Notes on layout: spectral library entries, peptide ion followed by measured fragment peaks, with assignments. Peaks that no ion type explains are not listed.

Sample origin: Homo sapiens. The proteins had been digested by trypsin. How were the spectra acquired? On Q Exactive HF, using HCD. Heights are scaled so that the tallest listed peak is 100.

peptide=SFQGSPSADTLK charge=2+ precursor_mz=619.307
<pre>
86.0962 = 38 immonium L/I
101.0708 = 65 immonium Q
120.0805 = 53 immonium F
129.1020 = 41 y1-H2O
130.0862 = 14 y1-NH3
141.0656 = 9 internal SA-H2O
147.1125 = 20 y1
158.0911 = 5 internal QG-CO
159.0760 = 10 internal SA
186.0868 = 12 internal QG
187.0708 = 8 internal AD
207.1123 = 100 a2
235.1057 = 16 b2
361.2425 = 11 y3
371.1543 = 12 internal PSAD
476.2705 = 6 y4
547.3041 = 7 y5
634.3300 = 9 y6
731.3915 = 47 y7
818.4204 = 10 y8
875.4444 = 35 y9
986.4822 = 17 y10-NH3
1003.4954 = 6 y10
</pre>
Reliability: very strong, 99%

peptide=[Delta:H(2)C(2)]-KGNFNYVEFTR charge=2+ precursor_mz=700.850
<pre>
120.0807 = 87 immonium F
127.1227 = 31 a1
136.0753 = 34 immonium Y
155.1180 = 100 b1
175.1187 = 56 y1
212.1387 = 10 b2
309.1562 = 30 b3-NH3
423.2352 = 29 y3
456.2212 = 8 b4-NH3
552.2767 = 31 y4
570.2618 = 9 b5-NH3
651.3481 = 33 y5
814.4108 = 38 y6
911.4338 = 10 y7-NH3
928.4500 = 60 y7
978.4709 = 11 b8
1075.5133 = 32 y8
1189.5693 = 41 y9
1246.5743 = 68 y10
</pre>
Reliability: strong, 90%